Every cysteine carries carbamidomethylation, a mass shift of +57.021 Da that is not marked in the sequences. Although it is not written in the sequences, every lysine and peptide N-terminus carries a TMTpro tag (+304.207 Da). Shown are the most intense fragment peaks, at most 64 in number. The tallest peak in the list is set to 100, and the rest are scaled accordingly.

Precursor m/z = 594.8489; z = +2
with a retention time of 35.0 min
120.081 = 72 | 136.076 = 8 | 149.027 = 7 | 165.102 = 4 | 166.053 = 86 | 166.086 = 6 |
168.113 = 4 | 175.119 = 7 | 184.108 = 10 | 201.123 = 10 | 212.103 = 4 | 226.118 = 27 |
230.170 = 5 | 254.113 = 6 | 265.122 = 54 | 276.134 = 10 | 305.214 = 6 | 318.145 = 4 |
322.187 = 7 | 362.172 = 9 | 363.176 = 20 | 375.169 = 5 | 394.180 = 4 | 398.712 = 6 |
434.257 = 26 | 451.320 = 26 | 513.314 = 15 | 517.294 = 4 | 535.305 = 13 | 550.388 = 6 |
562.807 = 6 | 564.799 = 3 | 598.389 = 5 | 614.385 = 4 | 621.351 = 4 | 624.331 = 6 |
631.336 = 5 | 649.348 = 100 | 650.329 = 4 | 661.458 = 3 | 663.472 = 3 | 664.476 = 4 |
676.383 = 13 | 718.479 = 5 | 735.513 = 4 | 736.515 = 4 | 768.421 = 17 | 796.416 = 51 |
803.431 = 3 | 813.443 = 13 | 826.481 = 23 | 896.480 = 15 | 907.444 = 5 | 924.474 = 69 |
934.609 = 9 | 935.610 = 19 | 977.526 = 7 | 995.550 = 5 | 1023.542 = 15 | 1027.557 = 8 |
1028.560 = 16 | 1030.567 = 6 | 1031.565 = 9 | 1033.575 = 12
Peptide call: ELEPQLR
Confidence in the match: favoured, 75%
Competing matches: -
Precursor neutral mass: 1187.683 Da
Assignments:
175.119 y1 +R
513.314 y4 +PQL
434.257 b1 +E
676.383 b3 +LE
305.214 tag ion

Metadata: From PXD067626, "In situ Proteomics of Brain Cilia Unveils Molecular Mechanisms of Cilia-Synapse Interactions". The origin of the sample is Mus musculus. Sample details: extract: streptavidin-enriched biotinylated proteins; fraction: fraction 3. Enzyme: trypsin. The method of fragmentation was HCD.